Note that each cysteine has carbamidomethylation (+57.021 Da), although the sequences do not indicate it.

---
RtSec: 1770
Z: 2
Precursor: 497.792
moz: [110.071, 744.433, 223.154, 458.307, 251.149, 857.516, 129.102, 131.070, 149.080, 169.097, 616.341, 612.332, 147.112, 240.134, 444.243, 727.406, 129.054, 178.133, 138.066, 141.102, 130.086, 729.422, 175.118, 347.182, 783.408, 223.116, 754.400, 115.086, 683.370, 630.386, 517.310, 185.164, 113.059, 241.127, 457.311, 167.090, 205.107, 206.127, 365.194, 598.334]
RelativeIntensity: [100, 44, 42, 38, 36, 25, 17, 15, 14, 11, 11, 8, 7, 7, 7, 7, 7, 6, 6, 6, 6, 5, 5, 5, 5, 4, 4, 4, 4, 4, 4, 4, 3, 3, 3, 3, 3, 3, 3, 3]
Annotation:
  110.071 H immonium
  129.102 y1-H2O
  130.086 y1-NH3
  147.112 y1
  223.154 a2
  251.149 b2
  347.182 b3-H2O
  365.194 b3
  517.310 y4
  630.386 y5
  727.406 y6-NH3
  744.433 y6
  857.516 y7
Candidate sequences:
1. HLNIVRDK	99%
Share of listed intensity explained: 61%
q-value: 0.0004
Measured neutral mass: 993.569 Da
Order not fixed by the main ion series: V5-D7

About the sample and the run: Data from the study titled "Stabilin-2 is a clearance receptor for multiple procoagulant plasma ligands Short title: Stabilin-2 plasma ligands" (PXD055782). Species: Homo sapiens. Sample conditions: material: cultured cells incubated with human plasma; treatment: human plasma and biotin (TurboID proximity labeling); extract: streptavidin pull-down of biotinylated proteins. Digestion of the proteins employed trypsin. Measured on Q Exactive (HCD).